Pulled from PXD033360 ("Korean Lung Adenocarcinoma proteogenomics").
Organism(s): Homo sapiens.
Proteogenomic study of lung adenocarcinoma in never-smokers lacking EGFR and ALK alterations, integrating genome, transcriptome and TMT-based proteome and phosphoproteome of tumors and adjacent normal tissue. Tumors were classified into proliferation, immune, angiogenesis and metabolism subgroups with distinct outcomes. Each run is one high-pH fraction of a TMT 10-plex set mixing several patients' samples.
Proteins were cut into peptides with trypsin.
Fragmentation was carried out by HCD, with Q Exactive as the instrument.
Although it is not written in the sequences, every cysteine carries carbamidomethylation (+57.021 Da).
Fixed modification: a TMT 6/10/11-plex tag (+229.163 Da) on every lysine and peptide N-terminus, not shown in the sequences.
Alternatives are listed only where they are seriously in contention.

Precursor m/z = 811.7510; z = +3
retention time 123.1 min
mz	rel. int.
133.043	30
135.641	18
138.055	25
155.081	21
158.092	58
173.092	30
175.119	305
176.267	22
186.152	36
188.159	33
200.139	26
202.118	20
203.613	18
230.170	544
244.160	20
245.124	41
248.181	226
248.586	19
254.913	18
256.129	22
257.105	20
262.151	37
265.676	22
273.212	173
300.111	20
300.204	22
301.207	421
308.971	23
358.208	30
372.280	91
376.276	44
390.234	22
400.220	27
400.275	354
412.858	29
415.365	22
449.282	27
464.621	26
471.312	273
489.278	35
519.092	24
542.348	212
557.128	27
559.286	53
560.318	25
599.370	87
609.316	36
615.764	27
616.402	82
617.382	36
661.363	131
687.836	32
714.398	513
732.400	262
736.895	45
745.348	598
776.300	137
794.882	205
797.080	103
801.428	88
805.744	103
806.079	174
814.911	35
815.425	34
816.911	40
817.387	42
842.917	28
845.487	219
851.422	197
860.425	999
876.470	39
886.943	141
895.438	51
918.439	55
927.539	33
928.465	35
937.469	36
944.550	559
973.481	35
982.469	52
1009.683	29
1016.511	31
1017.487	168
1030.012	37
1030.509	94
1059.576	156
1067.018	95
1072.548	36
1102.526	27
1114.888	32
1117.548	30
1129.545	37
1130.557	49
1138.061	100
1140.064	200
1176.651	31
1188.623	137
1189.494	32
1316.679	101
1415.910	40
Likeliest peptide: AVAAGN[Deamidated]SCRQEDVIATANLSR (very high)
Elemental formula: C96[13C]4H170N31[15N]O36S | Calculated monoisotopic mass: 2432.2281 Da | Mass error: +1.3 ppm | Explained intensity: 77% | Cleavages seen: 20 of 20
Peaks accounted for:
133.04  imm. C(cam)
155.08  int. AT-H2O
158.09  y1-NH3+
173.09  int. AT
175.12  y1+
230.17  cleaved tag
245.12  y2-NH3+
262.15  y2+
273.21  a1+
301.21  b1+
358.21  y3-NH3+
372.28  a2+
400.22  int. TANL
400.28  b2+
471.31  b3+
489.28  y4+
542.35  b4+
559.29  b9++
560.32  y5+
599.37  b5+
661.36  y6+
687.84  b11++
714.40  b6+
732.40  y7+
736.90  y13++
745.35  b12++
794.88  b13++
801.43  b7+
805.74  precursor-H2O+++
806.08  precursor-NH3+++
816.91  y14++
842.92  b14-NH3++
845.49  y8+
851.42  b14++
860.43  y15++
886.94  b15++
928.47  b16-H2O++
937.47  b16++
944.55  y9+
1017.49  y19++
1030.01  b18++
1059.58  y10+
1067.02  y20++
1188.62  y11+
1316.68  y12+